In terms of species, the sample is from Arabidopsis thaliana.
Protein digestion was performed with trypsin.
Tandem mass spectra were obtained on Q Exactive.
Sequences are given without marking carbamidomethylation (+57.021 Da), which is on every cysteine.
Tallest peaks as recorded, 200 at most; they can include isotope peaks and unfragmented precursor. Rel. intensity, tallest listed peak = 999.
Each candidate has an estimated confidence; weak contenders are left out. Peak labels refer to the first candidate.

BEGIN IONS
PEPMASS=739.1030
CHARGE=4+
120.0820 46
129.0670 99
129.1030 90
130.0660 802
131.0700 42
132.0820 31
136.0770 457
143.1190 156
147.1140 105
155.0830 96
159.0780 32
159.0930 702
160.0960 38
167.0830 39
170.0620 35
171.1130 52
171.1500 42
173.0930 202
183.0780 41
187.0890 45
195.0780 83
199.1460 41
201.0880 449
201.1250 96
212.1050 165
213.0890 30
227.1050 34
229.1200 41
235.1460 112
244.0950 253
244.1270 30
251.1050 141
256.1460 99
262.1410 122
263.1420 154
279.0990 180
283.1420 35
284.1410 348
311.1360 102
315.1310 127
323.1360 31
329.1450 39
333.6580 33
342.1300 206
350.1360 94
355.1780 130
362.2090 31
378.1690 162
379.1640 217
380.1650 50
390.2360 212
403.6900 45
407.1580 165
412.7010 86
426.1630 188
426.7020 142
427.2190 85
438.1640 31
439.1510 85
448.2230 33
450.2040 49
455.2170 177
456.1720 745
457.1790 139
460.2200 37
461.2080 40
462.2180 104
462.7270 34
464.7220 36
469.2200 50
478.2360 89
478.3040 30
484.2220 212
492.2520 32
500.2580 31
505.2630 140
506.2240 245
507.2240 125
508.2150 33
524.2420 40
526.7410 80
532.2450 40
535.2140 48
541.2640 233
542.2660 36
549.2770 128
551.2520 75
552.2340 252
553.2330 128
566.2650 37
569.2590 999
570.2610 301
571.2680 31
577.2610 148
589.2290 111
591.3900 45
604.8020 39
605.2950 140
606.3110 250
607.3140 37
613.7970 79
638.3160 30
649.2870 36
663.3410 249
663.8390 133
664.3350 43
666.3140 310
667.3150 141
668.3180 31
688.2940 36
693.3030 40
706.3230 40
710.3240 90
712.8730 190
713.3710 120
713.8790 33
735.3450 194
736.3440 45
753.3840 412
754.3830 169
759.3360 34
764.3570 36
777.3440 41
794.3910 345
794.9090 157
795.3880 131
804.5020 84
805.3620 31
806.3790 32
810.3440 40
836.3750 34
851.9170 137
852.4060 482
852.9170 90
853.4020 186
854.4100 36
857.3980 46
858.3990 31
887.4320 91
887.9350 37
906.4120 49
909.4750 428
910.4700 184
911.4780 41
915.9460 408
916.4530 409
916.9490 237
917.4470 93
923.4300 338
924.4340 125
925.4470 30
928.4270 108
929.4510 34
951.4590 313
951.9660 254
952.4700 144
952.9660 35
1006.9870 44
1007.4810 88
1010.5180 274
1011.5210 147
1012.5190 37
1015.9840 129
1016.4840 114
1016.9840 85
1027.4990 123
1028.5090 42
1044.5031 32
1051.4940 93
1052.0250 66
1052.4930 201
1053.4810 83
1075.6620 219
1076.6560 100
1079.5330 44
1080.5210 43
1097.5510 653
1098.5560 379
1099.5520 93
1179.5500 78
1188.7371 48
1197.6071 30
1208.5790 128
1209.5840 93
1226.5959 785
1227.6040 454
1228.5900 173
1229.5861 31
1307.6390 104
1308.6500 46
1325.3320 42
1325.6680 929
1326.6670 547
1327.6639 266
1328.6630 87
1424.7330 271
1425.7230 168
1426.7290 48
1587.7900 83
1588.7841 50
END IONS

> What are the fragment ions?
147.1140 [y1 +K], 262.1410 [y2 +D], 390.2360 [y3 +K], 505.2630 [y4 +D], 606.3110 [y5 +T], 753.3840 [y6 +F], 909.4750 [y8 +GV], 1010.5180 [y9 +T], 1097.5510 [y10 +S], 549.2770 [y10^2], 1226.5959 [y11 +E], 613.7970 [y11^2], 1325.6680 [y12 +V], 663.3410 [y12^2], 1424.7330 [y13 +V], 712.8730 [y13^2], 1587.7900 [y14 +Y], 794.3910 [y14^2], 851.9170 [y15^2 +D], 887.4320 [y16^2 +A], 915.9460 [y17^2 +G], 951.4590 [y18^2 +A], 1015.9840 [y19^2 +E], 1051.4940 [y20^2 +A], 212.1050 [b2 +NP], 456.1720 [b4 +ED], 569.2590 [b5 +I], 666.3140 [b6 +P], 852.4060 [b7 +W], 923.4300 [b8 +A], 129.1030 [y1-H2O], 244.1270 [y2-H2O], 1079.5330 [y10-H2O], 1080.5210 [y10-NH3], 1208.5790 [y11-H2O], 604.8020 [y11-H2O^2], 605.2950 [y11-NH3^2], 1307.6390 [y12-H2O], 1006.9870 [y19-H2O^2], 1007.4810 [y19-NH3^2], 195.0780 [b2-NH3], 323.1360 [b3-H2O], 438.1640 [b4-H2O], 439.1510 [b4-NH3], 551.2520 [b5-H2O], 552.2340 [b5-NH3], 649.2870 [b6-NH3], 906.4120 [b8-NH3], 541.2640 [a5], 638.3160 [a6], 129.0670 [internal AG], 159.0780 [internal TG], 171.1500 [internal VV-CO], 173.0930 [internal AE-CO], 183.0780 [internal AE-H2O], 199.1460 [internal VV], 201.0880 [internal AE], 201.1250 [internal DI-CO], 227.1050 [internal PE], 229.1200 [internal DI], 235.1460 [internal YV-CO], 244.0950 [internal GAD], 251.1050 [internal DY-CO], 256.1460 [internal PW-CO], 263.1420 [internal YV], 279.0990 [internal DY], 284.1410 [internal PW], 315.1310 [internal AGAD], 329.1450 [internal AEAG], 342.1300 [internal PED], 350.1360 [internal ADY], 355.1780 [internal PWA], 362.2090 [internal YVV], 378.1690 [internal DYV], 407.1580 [internal GADY], 455.2170 [internal PEDI], 484.2220 [internal PWAE], 120.0820 [F immonium], 136.0770 [Y immonium], 159.0930 [W immonium], 160.0960 [W immonium M+1], 457.1790 [b4 M+1], 542.2660 [a5 M+1], 553.2330 [b5-NH3 M+1], 570.2610 [b5 M+1], 571.2680 [b5 M+2], 607.3140 [y5 M+1], 663.8390 [y12^2 M+1], 664.3350 [y12^2 M+2], 667.3150 [b6 M+1], 668.3180 [b6 M+2], 713.3710 [y13^2 M+1], 713.8790 [y13^2 M+2], 754.3830 [y6 M+1], 853.4020 [b7 M+1], 854.4100 [b7 M+2], 887.9350 [y16^2 M+1], 916.4530 [y17^2 M+1], 916.9490 [y17^2 M+2], 917.4470 [y17^2 M+3], 924.4340 [b8 M+1], 951.9660 [y18^2 M+1], 952.4700 [y18^2 M+2], 952.9660 [y18^2 M+3], 1011.5210 [y9 M+1], 1012.5190 [y9 M+2], 1016.4840 [y19^2 M+1], 1016.9840 [y19^2 M+2], 1098.5560 [y10 M+1], 1099.5520 [y10 M+2], 1209.5840 [y11-H2O M+1], 1227.6040 [y11 M+1], 1308.6500 [y12-H2O M+1], 1326.6670 [y12 M+1], 1327.6639 [y12 M+2], 1328.6630 [y12 M+3], 1588.7841 [y14 M+1]

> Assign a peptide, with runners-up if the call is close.
NPEDIPWAEAGADYVVESTGVFTDKDK (confident, 99%)